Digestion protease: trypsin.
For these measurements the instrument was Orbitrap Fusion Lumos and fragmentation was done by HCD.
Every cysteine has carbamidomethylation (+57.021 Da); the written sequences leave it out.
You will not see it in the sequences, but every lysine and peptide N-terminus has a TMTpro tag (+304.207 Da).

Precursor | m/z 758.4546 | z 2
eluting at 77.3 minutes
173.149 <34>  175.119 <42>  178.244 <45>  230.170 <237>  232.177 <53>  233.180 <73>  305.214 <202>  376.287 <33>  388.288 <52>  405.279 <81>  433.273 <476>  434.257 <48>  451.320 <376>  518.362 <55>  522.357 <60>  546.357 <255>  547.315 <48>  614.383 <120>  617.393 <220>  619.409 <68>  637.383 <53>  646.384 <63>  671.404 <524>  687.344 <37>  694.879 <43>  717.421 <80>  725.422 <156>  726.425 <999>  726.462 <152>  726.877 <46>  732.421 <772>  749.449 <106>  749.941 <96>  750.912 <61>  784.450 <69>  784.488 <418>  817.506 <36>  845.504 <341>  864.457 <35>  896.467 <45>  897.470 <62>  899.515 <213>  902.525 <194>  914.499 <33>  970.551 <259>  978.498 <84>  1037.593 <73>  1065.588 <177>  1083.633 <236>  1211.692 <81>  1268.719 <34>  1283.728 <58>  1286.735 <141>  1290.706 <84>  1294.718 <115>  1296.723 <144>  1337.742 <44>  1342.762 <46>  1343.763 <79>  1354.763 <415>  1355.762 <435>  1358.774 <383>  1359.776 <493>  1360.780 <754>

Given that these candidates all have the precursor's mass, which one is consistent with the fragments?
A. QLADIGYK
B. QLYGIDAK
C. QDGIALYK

A, namely QLADIGYK. Ion matches (b and y): 14 for A, 8 for B and 6 for C.

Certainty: confident
Fragment annotation: [(305.214, "tag ion"), (405.279, "a1"), (433.273, "b1"), (451.320, "y1"), (518.362, "a2"), (546.357, "b2"), (614.383, "y2"), (617.393, "b3"), (671.404, "y3"), (732.421, "b4"), (749.449, "parent-H2O++"), (749.941, "parent-NH3++"), (784.488, "y4"), (817.506, "a5"), (845.504, "b5"), (899.515, "y5"), (902.525, "b6"), (970.551, "y6"), (1037.593, "a7"), (1065.588, "b7"), (1083.633, "y7")]